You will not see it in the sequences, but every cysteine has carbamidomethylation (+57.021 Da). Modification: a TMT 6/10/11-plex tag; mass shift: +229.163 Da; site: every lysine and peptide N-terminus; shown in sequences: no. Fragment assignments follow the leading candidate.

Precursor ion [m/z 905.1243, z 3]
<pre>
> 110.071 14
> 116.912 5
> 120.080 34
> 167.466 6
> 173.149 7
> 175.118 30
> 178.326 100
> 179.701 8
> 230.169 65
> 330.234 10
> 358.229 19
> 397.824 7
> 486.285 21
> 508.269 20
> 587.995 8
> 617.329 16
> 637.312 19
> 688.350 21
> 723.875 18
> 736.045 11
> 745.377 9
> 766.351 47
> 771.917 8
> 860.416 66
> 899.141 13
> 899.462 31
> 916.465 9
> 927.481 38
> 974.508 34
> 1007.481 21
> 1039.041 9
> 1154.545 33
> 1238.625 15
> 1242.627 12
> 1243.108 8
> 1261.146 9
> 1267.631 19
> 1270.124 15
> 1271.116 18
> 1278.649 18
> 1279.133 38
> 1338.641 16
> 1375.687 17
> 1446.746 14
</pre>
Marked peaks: imm(H) (110.071), imm(F) (120.080), y1 (175.118), whole tag (230.169), a1 (330.234), b1 (358.229), b2 (486.285), y3 (508.269), b3 (617.329), y4 (637.312), y8++ (688.350), y9++ (723.875), b4 (745.377), y5 (766.351), b5 (860.416), precursor-NH3+++ (899.462), y12++ (927.481), b12++ (974.508), b6 (1007.481), b13++ (1039.041), b7 (1154.545), y7 (1238.625), b16-H2O++ (1261.146), b8 (1267.631), b16++ (1270.124), y8 (1375.687), y9 (1446.746)
Suggested sequence: QQMQDFFLAHKDEEWFR
Reliability: high
Molecular formula: C119[13C]8H183N29[15N]2O33S | Theoretical neutral mass: 2712.3524 Da | Precursor mass error: -0.5 ppm | Bonds covered: 14 of 16 | Protein match: Serrate RNA effector molecule homolog (SRRT, Q9BXP5) | Taxon: Homo sapiens | Measured neutral mass: 2712.351 Da

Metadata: The specimen is from Homo sapiens. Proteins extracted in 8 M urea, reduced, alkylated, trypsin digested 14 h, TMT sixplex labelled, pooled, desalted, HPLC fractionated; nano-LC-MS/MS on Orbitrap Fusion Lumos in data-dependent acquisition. The digest was prepared with trypsin. Fragmentation by HCD; spectra measured on Orbitrap Fusion Lumos.